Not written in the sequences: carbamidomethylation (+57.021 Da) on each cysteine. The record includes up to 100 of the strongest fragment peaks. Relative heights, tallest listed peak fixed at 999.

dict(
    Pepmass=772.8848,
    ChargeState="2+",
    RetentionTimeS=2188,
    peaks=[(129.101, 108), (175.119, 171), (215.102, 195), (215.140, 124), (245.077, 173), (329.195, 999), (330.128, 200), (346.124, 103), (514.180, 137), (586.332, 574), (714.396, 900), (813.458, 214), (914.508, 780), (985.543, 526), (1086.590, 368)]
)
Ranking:
#1 VDDETATVQGSLPGR	secure, 99%
Elemental formula: C63H105N19O26
Theoretical neutral mass: 1543.7478 Da
Error: +4.7 ppm
Share of listed intensity explained: 93%
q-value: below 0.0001
Neutral mass: 1543.755 Da
Ion assignments: 175.119 [y1]; 329.195 [y3]; 586.332 [y6]; 714.396 [y7]; 813.458 [y8]; 914.508 [y9]; 985.543 [y10]; 1086.590 [y11]; 215.102 [b2]; 330.128 [b3]; 245.077 [int DE]; 346.124 [int DET]

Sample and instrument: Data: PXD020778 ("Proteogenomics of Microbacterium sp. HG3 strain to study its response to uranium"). Taxonomy: Microbacterium sp. Experimental condition: strain: HG3. The proteins were cleaved with trypsin. The mass spectrometer was Q Exactive HF.